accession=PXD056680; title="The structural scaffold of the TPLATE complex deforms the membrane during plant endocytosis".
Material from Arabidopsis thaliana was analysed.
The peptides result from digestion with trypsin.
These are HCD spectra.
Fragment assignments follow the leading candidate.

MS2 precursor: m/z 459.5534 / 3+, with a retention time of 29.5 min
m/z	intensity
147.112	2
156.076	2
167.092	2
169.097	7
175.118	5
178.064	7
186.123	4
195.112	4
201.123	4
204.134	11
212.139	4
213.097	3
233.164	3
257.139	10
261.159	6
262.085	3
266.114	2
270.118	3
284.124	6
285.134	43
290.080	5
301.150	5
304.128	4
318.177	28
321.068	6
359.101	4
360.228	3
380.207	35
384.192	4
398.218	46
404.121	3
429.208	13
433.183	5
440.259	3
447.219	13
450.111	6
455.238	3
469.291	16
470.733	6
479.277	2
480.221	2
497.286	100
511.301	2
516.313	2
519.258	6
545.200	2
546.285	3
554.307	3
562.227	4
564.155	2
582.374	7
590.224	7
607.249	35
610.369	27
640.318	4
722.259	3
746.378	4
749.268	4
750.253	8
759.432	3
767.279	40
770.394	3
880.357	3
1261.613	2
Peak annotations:
mz,ion
204.13,y1
318.18,y2
447.22,y3
607.25,y4
304.13,y4 2+
767.28,y5
880.36,y6
285.13,b2
398.22,b3
497.29,b4
610.37,b5
770.39,b6
186.12,y1-H2O
301.15,y2-NH3
429.21,y3-H2O
590.22,y4-NH3
749.27,y5-H2O
750.25,y5-NH3
380.21,b3-H2O
479.28,b4-H2O
257.14,a2
469.29,a4
582.37,a5
233.16,internal FL-CO
261.16,internal FL
262.09,internal C[+57.0215]E-CO
290.08,internal C[+57.0215]E
321.07,internal C[+57.0215]C[+57.0215]
360.23,internal FLV
404.12,internal C[+57.0215]EN
450.11,internal C[+57.0215]C[+57.0215]E
564.16,internal C[+57.0215]C[+57.0215]EN
Sequence: HFLVIC[+57.0215]C[+57.0215]ENK[+57.0215]
Confidence: low
Precursor neutral mass: 1375.638 Da